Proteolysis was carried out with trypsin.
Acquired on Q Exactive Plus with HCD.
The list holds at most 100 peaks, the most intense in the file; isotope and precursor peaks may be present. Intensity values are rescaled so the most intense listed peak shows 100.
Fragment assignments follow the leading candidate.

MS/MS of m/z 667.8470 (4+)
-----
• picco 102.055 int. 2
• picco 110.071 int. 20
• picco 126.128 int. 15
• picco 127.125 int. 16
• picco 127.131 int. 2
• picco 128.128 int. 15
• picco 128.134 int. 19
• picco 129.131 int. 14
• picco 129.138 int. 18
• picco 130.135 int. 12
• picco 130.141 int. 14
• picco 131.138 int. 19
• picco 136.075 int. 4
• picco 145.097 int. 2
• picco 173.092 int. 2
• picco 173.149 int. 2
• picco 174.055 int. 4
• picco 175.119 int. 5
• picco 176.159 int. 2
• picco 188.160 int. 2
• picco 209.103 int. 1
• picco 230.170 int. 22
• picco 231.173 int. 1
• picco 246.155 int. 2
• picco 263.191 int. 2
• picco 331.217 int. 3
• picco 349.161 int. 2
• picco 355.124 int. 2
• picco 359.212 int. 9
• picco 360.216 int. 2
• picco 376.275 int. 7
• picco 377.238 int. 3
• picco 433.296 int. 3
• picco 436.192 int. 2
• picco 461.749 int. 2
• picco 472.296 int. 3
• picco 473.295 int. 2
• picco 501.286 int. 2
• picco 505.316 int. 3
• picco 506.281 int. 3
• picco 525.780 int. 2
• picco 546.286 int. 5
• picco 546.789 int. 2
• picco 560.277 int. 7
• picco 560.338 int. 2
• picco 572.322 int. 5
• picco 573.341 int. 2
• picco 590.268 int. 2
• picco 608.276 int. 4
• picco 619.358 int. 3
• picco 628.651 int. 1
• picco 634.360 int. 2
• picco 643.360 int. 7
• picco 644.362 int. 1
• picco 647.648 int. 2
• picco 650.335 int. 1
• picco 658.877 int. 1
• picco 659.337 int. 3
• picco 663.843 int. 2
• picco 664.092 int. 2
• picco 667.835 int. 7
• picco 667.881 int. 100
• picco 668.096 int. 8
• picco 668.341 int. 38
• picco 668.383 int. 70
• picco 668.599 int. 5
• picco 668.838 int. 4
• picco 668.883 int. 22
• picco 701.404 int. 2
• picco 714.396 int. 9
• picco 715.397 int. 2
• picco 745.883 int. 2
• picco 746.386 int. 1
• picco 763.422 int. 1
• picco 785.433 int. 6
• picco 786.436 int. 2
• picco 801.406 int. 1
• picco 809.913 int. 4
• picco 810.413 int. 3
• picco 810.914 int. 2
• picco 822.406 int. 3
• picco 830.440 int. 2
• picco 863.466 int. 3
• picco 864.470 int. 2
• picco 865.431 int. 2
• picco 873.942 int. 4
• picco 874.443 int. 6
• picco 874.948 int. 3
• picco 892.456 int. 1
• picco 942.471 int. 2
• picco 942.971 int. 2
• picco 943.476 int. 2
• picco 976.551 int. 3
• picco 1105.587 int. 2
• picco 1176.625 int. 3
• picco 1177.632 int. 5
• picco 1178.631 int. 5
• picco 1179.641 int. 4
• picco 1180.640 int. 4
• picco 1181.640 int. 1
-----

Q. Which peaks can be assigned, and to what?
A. 433.296 = y2+ +K[TMT6plex]G, 619.358 = y4+ +GE, 892.456 = y7+ +SGE, 745.883 = y12++, 809.913 = y13++ +Q, 873.942 = y14++ +Q, 942.471 = y15++ +H, 628.651 = y15+++, 359.212 = b1+ +[TMT6plex]-E, 501.286 = b3+ +AA, 572.322 = b4+ +A, 643.360 = b5+ +A, 714.396 = b6+ +A, 785.433 = b7+ +A, 461.749 = b8++ +H, 525.780 = b9++ +Q, 874.443 = y7-H2O+, 801.406 = y13-NH3++, 865.431 = y14-NH3++, 331.217 = a1+, 102.055 = imm(E), 110.071 = imm(H), 230.170 = intact tag, 126.128 = tag reporter, 127.125 = tag reporter, 127.131 = tag reporter, 128.128 = tag reporter, 128.134 = tag reporter, 129.131 = tag reporter, 129.138 = tag reporter, 130.135 = tag reporter, 130.141 = tag reporter, 131.138 = tag reporter, 231.173 = intact tag 13C, 360.216 = b1+ 13C, 644.362 = b5+ 13C, 715.397 = b6+ 13C, 746.386 = y12++ 13C, 786.436 = b7+ 13C, 810.413 = y13++ 13C, 810.914 = y13++ 13C2, 942.971 = y15++ 13C, 943.476 = y15++ 13C2

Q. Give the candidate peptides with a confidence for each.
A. [TMT6plex]-EAAAAAAHQQALREESGEGEK[TMT6plex]G
P(correct): 99%